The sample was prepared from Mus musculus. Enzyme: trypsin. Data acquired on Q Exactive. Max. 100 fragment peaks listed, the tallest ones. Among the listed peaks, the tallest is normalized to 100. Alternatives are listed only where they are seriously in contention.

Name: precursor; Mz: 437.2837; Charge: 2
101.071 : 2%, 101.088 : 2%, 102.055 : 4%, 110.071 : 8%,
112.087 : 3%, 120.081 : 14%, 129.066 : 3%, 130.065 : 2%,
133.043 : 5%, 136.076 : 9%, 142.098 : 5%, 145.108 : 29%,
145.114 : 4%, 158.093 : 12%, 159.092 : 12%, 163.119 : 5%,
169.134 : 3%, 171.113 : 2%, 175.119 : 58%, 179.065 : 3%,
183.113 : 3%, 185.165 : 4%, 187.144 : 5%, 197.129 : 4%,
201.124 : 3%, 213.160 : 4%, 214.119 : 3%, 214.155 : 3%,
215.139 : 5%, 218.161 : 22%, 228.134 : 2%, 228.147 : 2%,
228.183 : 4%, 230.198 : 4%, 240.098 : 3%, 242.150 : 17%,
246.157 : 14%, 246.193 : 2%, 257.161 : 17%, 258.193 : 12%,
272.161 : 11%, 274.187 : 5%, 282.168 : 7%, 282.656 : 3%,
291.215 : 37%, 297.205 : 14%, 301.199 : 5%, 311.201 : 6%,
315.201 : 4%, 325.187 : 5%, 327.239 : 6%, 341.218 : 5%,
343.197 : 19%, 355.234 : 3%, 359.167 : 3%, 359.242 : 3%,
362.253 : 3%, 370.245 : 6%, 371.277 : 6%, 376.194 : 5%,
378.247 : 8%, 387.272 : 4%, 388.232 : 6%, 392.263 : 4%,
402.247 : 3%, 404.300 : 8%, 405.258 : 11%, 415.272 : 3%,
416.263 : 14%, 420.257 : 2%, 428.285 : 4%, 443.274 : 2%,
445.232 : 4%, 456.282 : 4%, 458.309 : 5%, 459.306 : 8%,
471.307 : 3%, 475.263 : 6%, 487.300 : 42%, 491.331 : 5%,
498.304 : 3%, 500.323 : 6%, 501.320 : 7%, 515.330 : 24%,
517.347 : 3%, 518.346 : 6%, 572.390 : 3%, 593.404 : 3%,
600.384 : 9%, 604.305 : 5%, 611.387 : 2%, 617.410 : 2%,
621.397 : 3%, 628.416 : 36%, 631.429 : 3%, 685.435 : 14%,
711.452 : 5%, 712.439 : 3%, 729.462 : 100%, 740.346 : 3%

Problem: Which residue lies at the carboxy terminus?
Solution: It is arginine (R).

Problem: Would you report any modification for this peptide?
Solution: Yes - an iTRAQ 4-plex tag on the N-terminus.

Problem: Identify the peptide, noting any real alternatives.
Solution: [iTRAQ4plex]-TLGAIVR
Posterior probability: 0.99

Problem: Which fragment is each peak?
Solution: 175.119 [y(1)] | 487.300 [b(4)] | 628.416 [y(6)] | 145.108 [intact tag] | 515.330 [y(5)] | 218.161 [a(1)] | 242.150 [internal LGA] | 257.161 [y(2)-NH3] | 416.263 [b(3)] | 246.157 [b(1)] | 158.093 [y(1)-NH3] | 600.384 [b(5)] | 459.306 [a(4)] | 370.245 [y(3)-NH3] | 274.187 [y(2)] | 458.309 [y(4)] | 341.218 [internal GAIV] | 428.285 [parent-H2O++] | 387.272 [y(3)] | 572.390 [a(5)] | 355.234 [internal LGAI] | 112.087 [imm R-NH3] | 498.304 [y(5)-NH3] | 359.242 [b(2)] | 611.387 [y(6)-NH3]